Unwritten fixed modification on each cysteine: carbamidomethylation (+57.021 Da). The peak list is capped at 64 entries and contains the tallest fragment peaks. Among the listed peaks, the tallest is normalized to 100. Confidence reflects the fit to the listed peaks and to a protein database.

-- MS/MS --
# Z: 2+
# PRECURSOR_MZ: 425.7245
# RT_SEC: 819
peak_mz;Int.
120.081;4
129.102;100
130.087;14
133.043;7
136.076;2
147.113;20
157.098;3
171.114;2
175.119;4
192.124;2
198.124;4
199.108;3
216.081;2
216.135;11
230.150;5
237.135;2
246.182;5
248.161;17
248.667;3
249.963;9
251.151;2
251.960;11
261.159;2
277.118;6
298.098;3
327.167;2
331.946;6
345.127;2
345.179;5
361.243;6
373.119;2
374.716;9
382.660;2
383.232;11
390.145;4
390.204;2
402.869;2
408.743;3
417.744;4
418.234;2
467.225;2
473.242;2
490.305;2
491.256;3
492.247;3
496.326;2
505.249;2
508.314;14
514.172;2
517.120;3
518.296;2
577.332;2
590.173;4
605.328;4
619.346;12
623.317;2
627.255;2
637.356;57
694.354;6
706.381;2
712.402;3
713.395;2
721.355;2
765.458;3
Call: GVAFQSNK
Conf.: 0.80
Precursor neutral mass: 849.434 Da
Fragment ions: imm(F) (120.08), a2 (129.10), y1-NH3 (130.09), y1 (147.11), b2 (157.10), y2 (261.16), y5 (623.32), y6 (694.35)

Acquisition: The protease used was trypsin. Acquisition details: instrument LTQ Orbitrap Elite, fragmentation HCD.